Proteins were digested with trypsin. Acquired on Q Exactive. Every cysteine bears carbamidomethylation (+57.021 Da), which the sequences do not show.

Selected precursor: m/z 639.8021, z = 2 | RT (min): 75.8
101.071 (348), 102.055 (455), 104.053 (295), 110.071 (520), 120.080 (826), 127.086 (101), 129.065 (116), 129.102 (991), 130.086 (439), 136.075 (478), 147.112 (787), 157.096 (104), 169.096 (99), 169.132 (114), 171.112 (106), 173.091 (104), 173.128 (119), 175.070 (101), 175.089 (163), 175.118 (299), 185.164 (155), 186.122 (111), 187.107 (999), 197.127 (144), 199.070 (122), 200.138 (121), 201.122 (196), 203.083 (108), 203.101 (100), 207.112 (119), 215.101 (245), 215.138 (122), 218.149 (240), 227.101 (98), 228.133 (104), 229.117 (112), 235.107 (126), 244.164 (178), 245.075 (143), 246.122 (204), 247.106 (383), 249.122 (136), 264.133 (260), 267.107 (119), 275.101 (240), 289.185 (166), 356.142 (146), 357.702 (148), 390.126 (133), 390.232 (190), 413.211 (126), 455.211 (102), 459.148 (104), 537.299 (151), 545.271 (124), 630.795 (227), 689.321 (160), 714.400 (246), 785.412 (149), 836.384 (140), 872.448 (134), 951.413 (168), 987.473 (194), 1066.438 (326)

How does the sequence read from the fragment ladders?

The precursor appears at m/z 639.8021 with charge 2+; its neutral mass is 1277.590 Da.

y ladder (C-terminus first), start = water + proton (19.018):
y1 147.112: +128.094 = K
y2 218.149: +71.037 = A
y3 289.185: +71.036 = A
y4 390.232: +101.047 = T
y5 537.299: +147.067 = F
y7 785.412: +248.113 = a gap that fits F + T (order open)
y8 872.448: +87.036 = S
y9 987.473: +115.025 = D
Step from the final y ion to the whole peptide (MH+): 291.12 = a gap that fits Q + Y (order open)

Partial sequence: [291.12]DS[248.113]FTAAK.

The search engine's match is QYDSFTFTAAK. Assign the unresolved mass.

291.12 Da is QY, whose residues add up to 291.122.
248.113 Da is FT, whose residues add up to 248.116.
Peptide mass: 1277.593 Da (calculated).

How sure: 99%
Peak labels: 147.112 = y1; 218.149 = y2; 289.185 = y3; 390.232 = y4; 537.299 = y5; 785.412 = y7; 872.448 = y8; 987.473 = y9; 129.102 = y1-18; 130.086 = y1-17; 200.138 = y2-18; 201.122 = y2-17; 275.101 = b2-17; 390.126 = b3-17; 101.071 = a1; 264.133 = a2; 630.795 = parent-18^2+; 120.080 = imm F; 136.075 = imm Y